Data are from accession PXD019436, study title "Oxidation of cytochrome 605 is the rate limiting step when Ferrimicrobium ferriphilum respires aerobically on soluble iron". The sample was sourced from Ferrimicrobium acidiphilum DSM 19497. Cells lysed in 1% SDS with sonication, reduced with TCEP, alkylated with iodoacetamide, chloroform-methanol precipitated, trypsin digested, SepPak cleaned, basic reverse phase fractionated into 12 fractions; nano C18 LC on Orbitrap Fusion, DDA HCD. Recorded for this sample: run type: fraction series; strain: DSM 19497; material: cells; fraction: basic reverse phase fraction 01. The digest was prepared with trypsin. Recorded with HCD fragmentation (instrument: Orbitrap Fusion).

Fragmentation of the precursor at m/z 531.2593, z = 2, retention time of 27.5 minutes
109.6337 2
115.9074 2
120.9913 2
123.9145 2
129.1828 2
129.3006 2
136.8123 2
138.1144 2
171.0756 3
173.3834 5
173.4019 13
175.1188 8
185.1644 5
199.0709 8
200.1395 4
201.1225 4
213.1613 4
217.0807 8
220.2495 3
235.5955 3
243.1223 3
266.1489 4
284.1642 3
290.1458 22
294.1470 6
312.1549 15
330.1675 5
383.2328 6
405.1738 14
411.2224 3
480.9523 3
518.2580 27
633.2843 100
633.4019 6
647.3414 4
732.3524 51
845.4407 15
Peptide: ESLVDLDDR - 99%
PTMs: none; Elemental formula: C43H72N12O19; Error: +0.4 ppm; Matched intensity: 78%; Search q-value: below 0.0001; Source protein: dTDP-glucose 4,6-dehydratase (rffG1, A0A0D8FY04); Organism: Ferrimicrobium acidiphilum
Marked peaks: 175.1188 (y1), 290.1458 (y2), 405.1738 (y3), 518.2580 (y4), 633.2843 (y5), 732.3524 (y6), 845.4407 (y7), 217.0807 (b2), 330.1675 (b3), 199.0709 (b2-H2O), 312.1549 (b3-H2O), 411.2224 (b4-H2O), 185.1644 (LV-CO internal), 201.1225 (SL internal), 213.1613 (LV internal)